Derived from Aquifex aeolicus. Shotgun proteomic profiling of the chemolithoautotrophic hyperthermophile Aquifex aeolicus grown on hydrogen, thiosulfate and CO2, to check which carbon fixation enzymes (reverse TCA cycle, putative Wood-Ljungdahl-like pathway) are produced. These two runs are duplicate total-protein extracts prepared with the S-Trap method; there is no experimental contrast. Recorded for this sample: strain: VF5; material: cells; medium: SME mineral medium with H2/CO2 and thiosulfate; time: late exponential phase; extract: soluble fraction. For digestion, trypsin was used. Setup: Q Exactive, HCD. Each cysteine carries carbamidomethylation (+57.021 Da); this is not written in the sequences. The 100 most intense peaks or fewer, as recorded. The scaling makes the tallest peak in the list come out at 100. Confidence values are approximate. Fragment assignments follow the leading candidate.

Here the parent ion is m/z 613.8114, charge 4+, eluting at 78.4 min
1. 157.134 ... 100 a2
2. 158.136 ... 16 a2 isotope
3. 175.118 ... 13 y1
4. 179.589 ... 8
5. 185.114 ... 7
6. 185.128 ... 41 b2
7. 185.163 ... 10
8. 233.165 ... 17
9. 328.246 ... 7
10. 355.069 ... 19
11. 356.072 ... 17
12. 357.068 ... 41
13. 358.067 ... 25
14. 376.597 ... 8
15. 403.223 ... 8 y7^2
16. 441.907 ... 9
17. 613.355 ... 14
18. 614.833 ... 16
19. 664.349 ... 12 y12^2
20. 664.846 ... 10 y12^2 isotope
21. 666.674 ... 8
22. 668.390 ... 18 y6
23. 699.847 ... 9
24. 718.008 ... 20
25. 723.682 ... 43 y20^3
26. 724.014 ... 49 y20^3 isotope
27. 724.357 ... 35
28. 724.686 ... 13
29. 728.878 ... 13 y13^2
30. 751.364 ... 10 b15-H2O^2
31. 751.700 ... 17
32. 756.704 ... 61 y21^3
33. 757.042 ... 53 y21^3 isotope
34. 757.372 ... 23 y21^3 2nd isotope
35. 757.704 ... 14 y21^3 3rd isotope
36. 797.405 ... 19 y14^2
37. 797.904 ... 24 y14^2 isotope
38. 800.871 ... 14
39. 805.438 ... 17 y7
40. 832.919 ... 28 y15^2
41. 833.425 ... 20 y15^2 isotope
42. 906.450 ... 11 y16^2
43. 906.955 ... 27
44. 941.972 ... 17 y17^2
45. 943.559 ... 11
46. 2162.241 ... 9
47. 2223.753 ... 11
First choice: AIVGDNAFAHESGIHQHGVLSHR (confidence 0.99)
Elemental formula: C106H162N36O32
Precursor mass error: +0.4 ppm
Bond coverage: 11 of 22
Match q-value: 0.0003
Species: Aquifex aeolicus
Residues whose order the peaks leave open: A1-I2, G4-N6, S12-Q16, G18-H22